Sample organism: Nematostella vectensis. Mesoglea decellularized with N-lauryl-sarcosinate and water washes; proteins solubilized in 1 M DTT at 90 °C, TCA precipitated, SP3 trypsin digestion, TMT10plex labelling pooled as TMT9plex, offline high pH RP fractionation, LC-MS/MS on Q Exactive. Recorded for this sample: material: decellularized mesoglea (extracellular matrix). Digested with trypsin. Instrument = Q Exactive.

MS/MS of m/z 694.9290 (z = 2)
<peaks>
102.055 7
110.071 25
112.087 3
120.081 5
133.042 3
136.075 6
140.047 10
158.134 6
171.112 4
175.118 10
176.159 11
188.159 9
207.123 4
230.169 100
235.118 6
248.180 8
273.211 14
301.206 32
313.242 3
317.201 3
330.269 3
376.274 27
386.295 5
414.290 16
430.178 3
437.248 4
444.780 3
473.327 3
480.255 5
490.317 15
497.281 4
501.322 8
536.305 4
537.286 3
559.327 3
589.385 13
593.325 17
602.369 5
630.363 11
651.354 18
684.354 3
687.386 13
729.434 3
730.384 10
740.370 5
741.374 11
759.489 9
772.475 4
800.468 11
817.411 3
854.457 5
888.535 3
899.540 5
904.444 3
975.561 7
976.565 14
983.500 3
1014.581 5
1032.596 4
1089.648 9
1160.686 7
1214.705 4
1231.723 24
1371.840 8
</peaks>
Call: [+229.1629]-ALSEGIVNK[+229.1629]
Estimated probability: 99%
Formula: C56[13C]8H111N13[15N]2O18 | Mass error: -0.4 ppm | Intensity explained: 50% | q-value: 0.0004 | Neutral mass: 1387.843 Da | Stretches of unproven order: none
Marked peaks: {"immonium E": 102.055, "cleaved tag": 230.169, "a1": 273.211, "b1": 301.206, "y1": 376.274, "a2": 386.295, "b2": 414.290, "a3": 473.327, "y2": 490.317, "b3": 501.322, "y3": 589.385, "a4": 602.369, "b4": 630.363, "b5": 687.386, "y5": 759.489, "a6": 772.475, "b6": 800.468, "y6": 888.535, "b7": 899.540, "y7": 975.561}